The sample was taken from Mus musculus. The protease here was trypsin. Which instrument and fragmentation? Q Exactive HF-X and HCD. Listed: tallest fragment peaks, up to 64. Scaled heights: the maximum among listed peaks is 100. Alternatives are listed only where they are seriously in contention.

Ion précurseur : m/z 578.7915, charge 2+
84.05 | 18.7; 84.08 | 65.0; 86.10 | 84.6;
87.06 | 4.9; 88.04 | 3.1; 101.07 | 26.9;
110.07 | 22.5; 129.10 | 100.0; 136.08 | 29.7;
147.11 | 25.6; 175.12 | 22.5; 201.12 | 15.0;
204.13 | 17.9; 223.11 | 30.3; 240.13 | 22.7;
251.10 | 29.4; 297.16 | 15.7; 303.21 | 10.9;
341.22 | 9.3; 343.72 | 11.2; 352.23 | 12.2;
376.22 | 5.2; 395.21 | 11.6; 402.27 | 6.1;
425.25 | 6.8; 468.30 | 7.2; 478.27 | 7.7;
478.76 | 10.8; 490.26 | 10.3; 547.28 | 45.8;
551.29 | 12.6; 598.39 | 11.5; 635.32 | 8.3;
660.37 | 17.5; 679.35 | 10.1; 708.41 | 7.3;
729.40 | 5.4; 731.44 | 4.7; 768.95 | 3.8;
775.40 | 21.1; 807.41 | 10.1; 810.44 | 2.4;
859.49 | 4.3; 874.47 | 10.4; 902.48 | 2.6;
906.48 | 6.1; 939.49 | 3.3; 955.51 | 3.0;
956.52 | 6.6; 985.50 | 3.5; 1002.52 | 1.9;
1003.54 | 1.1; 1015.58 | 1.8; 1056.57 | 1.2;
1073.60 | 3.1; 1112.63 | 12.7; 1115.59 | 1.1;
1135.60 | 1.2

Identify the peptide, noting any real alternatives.
SYVQQGVYGR - 0.99

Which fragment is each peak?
{"84.05": "Q-NH3 immonium", "101.07": "Q immonium", "136.08": "Y immonium", "175.12": "y1", "223.11": "a2", "251.10": "b2", "395.21": "y3", "551.29": "y5", "679.35": "y6", "807.41": "y7", "906.48": "y8"}
Probable second peptide in the scan: KTKPYIQVDIGGGQTK (3+), giving y1 147.11, y5 490.26, y6 547.28, y7 660.37, b6 731.44, y8 775.40, y9 874.47, y10 1002.52, b9 1073.60